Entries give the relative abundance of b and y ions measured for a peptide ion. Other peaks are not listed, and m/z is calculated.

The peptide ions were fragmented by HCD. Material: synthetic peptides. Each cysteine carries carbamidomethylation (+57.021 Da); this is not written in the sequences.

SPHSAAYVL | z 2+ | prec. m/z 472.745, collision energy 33
132.102 91 (y1)
185.092 2 (b2)
231.170 24 (y2)
322.151 17 (b3)
357.664 2 (b7^2+)
409.183 7 (b4)
480.220 16 (b5)
551.257 89 (b6)
714.321 100 (b7)
813.389 13 (b8)

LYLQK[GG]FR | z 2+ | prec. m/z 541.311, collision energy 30
175.119 6 (y1)
277.155 48 (b2)
322.187 13 (y2)
346.696 3 (y4^2+)
390.239 4 (b3)
403.238 17 (y5^2+)
484.769 9 (y6^2+)
518.297 1 (b4)
564.325 31 (y3)
692.384 61 (y4)
760.435 1 (b5)
805.468 100 (y5)
968.531 19 (y6)

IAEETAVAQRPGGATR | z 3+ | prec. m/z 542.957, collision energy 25
185.128 27 (b2)
314.171 7 (b3)
357.704 2 (y7^2+)
421.733 5 (y8^2+)
443.214 4 (b4)
457.252 20 (y9^2+)
506.786 20 (y10^2+)
535.285 2 (b10^2+)
542.305 24 (y11^2+)
544.261 2 (b5)
558.299 3 (y6)
592.828 36 (y12^2+)
615.298 2 (b6)
657.350 35 (y13^2+)
714.367 1 (b7)
721.871 100 (y14^2+)
757.390 57 (y15^2+)

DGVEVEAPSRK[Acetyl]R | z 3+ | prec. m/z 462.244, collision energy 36
173.056 12 (b2)
175.119 11 (y1)
272.124 8 (b3)
343.209 14 (y5^2+)
345.224 4 (y2)
378.727 61 (y6^2+)
401.167 2 (b4)
443.249 30 (y7^2+)
492.783 58 (y8^2+)
557.304 100 (y9^2+)
606.838 10 (y10^2+)
635.349 3 (y11^2+)
685.410 7 (y5)
756.448 3 (y6)
885.490 3 (y7)

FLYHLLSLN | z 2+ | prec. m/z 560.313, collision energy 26
133.061 100 (y1)
246.145 15 (y2)
261.160 8 (b2)
333.177 7 (y3)
394.229 1 (b6^2+)
437.745 4 (b7^2+)
446.261 2 (y4)
494.287 2 (b8^2+)
559.345 2 (y5)
561.282 7 (b4)
674.366 25 (b5)
696.404 2 (y6)
787.450 37 (b6)
859.467 15 (y7)
874.482 45 (b7)
972.551 3 (y8)
987.566 20 (b8)

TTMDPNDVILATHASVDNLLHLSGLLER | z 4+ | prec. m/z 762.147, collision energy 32
175.119 11 (y1)
203.103 56 (b2)
294.179 6 (y5^2+)
334.143 8 (b3)
449.170 17 (b4)
462.767 14 (y8^2+)
519.309 6 (y9^2+)
587.351 11 (y5)
632.872 11 (y11^2+)
674.383 42 (y6)
687.048 11 (y19^3+)
724.743 8 (y20^3+)
783.436 17 (y14^2+)
787.467 33 (y7)
796.108 6 (y22^3+)
818.954 14 (y15^2+)
834.122 11 (y23^3+)
866.473 100 (y24^3+)
887.484 33 (y16^2+)
904.815 22 (y25^3+)
924.526 36 (y8)
938.008 25 (y17^2+)
948.496 25 (y26^3+)
973.526 33 (y18^2+)
1030.068 36 (y19^2+)
1037.610 14 (y9)
1086.610 33 (y20^2+)
1136.145 8 (y21^2+)
1193.658 8 (y22^2+)
1250.680 6 (y23^2+)
1264.737 11 (y11)

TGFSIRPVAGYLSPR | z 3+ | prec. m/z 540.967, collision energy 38
159.076 28 (b2)
175.119 13 (y1)
272.172 12 (y2)
306.145 4 (b3)
331.685 1 (b6^2+)
359.204 22 (y3)
393.177 1 (b4)
472.288 25 (y4)
480.269 4 (y9^2+)
558.320 13 (y10^2+)
614.862 20 (y11^2+)
635.351 6 (y5)
658.378 100 (y12^2+)
662.362 4 (b6)
692.373 19 (y6)
723.891 2 (b14^2+)
731.912 52 (y13^2+)
760.423 54 (y14^2+)
763.410 16 (y7)
858.483 2 (b8)
862.478 4 (y8)
929.520 4 (b9)
959.531 38 (y9)
986.542 5 (b10)
1149.605 1 (b11)